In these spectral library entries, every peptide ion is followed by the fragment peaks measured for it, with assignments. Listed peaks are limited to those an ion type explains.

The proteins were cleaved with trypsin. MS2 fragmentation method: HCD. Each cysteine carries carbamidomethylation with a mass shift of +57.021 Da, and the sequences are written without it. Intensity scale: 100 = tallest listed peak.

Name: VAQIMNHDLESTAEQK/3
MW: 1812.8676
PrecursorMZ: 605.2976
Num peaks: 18
171.113 100 b2+
257.161 48 y2-H2O+
258.144 60 y2-NH3+
275.170 21 y2+
299.172 48 b3+
386.204 21 y3-H2O+
579.271 23 y10++
636.304 23 y11++
663.332 37 y6+
693.315 24 y12-NH3++
701.813 41 y12++
758.361 40 y13++
758.857 43 y13++ iso1
792.365 23 y7+
793.370 23 y7+ iso1
813.881 42 y14-NH3++
857.906 24 y15++
905.461 37 y8+
Est. probability: 0.99

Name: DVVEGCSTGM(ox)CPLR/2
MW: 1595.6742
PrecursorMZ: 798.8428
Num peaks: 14
175.119 30 y1+
187.107 94 a2+
201.122 35 int. VE-CO
215.102 100 b2+
229.118 26 int. VE
314.174 23 b3+
385.257 29 y3+
685.343 28 y6-CH4SO+
749.350 23 y6+
850.385 20 y7+
937.416 32 y8+
1090.477 61 y10-CH4SO+
1154.468 51 y10+
1283.522 44 y11+
Est. probability: 0.99

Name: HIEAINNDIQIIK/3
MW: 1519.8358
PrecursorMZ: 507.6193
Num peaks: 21
201.124 12 int. DI-CO
223.156 37 a2+
229.120 8 int. DI
242.150 23 int. IQ
251.151 39 b2+
260.197 24 y2+
343.162 7 int. NDI
357.176 16 int. DIQ
362.183 17 b3-H2O+
373.281 10 y3+
380.195 18 b3+
451.229 100 b4+
483.329 9 y4-H2O+
484.314 14 y4-NH3+
501.342 19 y4+
564.315 33 b5+
614.422 15 y5+
678.357 13 b6+
729.452 14 y6+
843.495 11 y7+
907.424 9 b8+
Est. probability: 0.99